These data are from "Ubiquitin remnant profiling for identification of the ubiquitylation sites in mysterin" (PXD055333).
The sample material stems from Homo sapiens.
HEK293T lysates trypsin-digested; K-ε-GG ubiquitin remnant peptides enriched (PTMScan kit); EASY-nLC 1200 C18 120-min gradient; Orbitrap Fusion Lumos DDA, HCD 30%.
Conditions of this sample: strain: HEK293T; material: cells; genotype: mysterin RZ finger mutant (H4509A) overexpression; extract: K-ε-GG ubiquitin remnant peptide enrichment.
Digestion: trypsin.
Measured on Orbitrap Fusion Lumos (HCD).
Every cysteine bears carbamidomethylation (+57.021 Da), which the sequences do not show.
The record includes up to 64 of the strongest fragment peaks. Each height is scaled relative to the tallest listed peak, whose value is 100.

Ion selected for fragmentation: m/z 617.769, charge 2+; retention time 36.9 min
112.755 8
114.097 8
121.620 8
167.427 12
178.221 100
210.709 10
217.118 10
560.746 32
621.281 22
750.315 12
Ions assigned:
y5 621.281
y6 +E 750.315
Sequences that fit:
  [Gln->pyro-Glu]-QMK[GG]ECNATR (high, 90%)
Bond coverage: 2 of 8
Protein match: eEF1A lysine and N-terminal methyltransferase (METTL13, Q8N6R0)
Protein positions: 86-94
Taxon: Homo sapiens
Precursor neutral mass: 1233.523 Da
Order taken from the database: Q1-K3, C5-R9